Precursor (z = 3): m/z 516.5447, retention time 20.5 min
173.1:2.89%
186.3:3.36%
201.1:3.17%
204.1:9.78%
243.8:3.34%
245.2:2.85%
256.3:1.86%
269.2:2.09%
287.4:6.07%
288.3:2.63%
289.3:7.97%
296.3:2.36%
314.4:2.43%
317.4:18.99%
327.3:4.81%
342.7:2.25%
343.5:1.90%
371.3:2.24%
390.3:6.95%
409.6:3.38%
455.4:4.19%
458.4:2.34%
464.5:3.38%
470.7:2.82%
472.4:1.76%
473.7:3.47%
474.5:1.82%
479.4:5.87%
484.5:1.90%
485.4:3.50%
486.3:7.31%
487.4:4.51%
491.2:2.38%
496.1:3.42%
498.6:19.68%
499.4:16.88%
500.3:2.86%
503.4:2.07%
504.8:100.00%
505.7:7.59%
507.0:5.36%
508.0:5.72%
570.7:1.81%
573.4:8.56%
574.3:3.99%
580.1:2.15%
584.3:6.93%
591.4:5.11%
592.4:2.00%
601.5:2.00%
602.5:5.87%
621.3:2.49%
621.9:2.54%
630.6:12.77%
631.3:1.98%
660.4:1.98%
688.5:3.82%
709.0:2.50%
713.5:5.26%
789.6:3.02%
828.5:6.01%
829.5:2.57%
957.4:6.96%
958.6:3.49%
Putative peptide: GPGDGAEEDESNTGGR
How sure: 0.99
Molecular formula: C58H90N20O30
Matched intensity: 23%
Backbone bonds with an ion: 8 of 15
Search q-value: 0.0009
Protein match: Cell cycle exit and neuronal differentiation protein 1 (Cend1, Q9JKC6)
Assignments: 630.6 b13 2+ | 573.4 y6-H2O | 289.3 y3 | 486.3 y5-H2O | 957.4 b10 | 390.3 y4 | 584.3 b7 | 828.5 b9 | 713.5 b8 | 591.4 y6 | 327.3 b4 | 455.4 b6 | 958.6 b10 M+1 | 829.5 b9 M+1 | 592.4 y6 M+1

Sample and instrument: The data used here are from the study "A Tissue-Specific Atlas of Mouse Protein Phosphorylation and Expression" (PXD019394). The sample analysed here came from Mus musculus. Conditions of this sample: run type: fraction series; material: brain; extract: whole proteome, in-gel tryptic digest; fraction: 11. Digestion enzyme: trypsin. Instrument: LTQ Orbitrap, CID. MS2 resolution: low (0.5 m/z tolerance).